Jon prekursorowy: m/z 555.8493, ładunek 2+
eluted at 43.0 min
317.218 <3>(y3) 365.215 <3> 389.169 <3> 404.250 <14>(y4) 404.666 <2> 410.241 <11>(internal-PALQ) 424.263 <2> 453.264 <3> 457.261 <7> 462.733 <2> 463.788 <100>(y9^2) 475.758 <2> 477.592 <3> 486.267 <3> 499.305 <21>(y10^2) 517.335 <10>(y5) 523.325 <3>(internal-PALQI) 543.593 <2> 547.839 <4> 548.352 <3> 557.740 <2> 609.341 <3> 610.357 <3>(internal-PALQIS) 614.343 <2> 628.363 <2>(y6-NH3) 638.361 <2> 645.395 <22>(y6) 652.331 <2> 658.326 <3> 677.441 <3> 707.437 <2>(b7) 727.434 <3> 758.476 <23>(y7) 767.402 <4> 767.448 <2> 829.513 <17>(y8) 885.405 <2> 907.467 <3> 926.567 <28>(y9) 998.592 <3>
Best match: IAPALQISIGK [almost certain, 99%]
Mods: none; Monoisotopic mass: 1109.6808 Da; Matched intensity: 78%; Backbone bonds with an ion: 8 of 10; Neutral mass: 1109.684 Da; Order not shown by the fragments: I9-K11

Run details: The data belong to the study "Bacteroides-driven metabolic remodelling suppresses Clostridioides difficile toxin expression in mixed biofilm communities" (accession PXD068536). The sample comes from Phocaeicola dorei CL02T00C15. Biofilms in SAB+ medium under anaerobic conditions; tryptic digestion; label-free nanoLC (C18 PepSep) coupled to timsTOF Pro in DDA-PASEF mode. Conditions of this sample: strain: CL02T00C15; medium: SAB+ broth. The peptides result from digestion with trypsin. Source instrument: timsTOF Pro.